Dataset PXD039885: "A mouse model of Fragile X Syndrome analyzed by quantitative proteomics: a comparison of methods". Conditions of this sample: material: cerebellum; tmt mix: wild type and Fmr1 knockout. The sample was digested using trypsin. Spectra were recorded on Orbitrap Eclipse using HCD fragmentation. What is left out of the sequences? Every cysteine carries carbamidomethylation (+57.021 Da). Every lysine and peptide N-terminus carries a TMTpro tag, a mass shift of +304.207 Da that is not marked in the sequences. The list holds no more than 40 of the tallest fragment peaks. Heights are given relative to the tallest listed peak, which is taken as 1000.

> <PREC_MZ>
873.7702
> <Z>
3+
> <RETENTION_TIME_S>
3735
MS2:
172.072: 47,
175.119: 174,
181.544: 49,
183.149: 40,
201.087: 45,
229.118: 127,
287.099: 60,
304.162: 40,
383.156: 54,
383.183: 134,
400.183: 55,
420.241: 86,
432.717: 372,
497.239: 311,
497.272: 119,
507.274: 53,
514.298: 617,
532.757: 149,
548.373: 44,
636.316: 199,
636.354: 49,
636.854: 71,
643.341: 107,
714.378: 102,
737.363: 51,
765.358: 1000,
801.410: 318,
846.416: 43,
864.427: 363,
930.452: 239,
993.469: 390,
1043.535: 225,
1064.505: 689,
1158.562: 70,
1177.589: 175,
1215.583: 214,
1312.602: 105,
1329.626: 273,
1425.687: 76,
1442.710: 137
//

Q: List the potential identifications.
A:
1. DSEEVEAILNGDLESAEPLER, probability 0.99

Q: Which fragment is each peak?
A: {"175.119": "y1", "304.162": "y2", "514.298": "y4", "643.341": "y5", "714.378": "y6", "801.410": "y7", "930.452": "y8", "1043.535": "y9", "1158.562": "y10", "1215.583": "y11", "1329.626": "y12", "1442.710": "y13", "420.241": "b1", "507.274": "b2", "636.316": "b3", "765.358": "b4", "864.427": "b5", "993.469": "b6", "1064.505": "b7", "1177.589": "b8", "497.272": "y4-17", "1312.602": "y12-17", "1425.687": "y13-17", "846.416": "b5-18", "737.363": "a4", "172.072": "internal NG", "201.087": "internal EA", "229.118": "internal EV", "287.099": "internal NGD", "400.183": "internal LNGD"}

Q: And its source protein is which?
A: Short transient receptor potential channel 3 (Trpc3, Q9QZC1), residues 341 to 361.

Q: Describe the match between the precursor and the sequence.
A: Taking 873.7701 as the calculated m/z, the error equals +0.2 ppm.

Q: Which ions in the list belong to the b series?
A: b1, b2, b3, b4, b5, b6, b7 and b8.